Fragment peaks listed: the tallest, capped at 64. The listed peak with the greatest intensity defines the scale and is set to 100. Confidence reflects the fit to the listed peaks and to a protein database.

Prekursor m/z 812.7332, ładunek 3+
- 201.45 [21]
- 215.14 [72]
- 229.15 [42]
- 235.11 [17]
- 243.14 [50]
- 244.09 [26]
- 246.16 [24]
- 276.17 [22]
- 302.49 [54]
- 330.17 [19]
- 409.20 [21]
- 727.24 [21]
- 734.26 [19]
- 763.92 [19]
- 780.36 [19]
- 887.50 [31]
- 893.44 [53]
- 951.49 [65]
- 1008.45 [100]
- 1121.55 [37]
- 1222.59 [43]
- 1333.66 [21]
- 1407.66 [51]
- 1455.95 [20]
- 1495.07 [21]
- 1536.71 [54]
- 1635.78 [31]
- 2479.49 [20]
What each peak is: 246.16 is y2 | 780.36 is y6 | 893.44 is y7 | 1008.45 is y8 | 1121.55 is y9 | 1222.59 is y10 | 1407.66 is y12 | 1536.71 is y13 | 1635.78 is y14 | 243.14 is b2 | 330.17 is b3 | 215.14 is a2
Best hit: IESSSPTVVEGQTLDLNC[+119.0041]VVAR
Est. probability: 85%
Modified residues: cysteinylation on C18
Molecular formula: C100H170N28O38S2
Calculated mass: 2435.1672 Da
Precursor mass error: +4.3 ppm
Explained intensity: 56%
Bond coverage: 11 of 21
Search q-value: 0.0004
Source protein: Basement membrane-specific heparan sulfate proteoglycan core protein (HSPG2, P98160)
Residues: 2634-2655
Organism: Homo sapiens
Measured neutral mass: 2435.178 Da
Stretches of unproven order: I1-E2, S4-V8, G11-Q12, N17-V20, A21-R22

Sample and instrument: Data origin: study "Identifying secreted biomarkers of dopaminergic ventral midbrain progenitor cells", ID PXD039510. Organism: Homo sapiens. Sample conditions: method: label-free LC-MS/MS, Q Exactive HF-X. Protein digestion was performed with trypsin. Fragmented by HCD.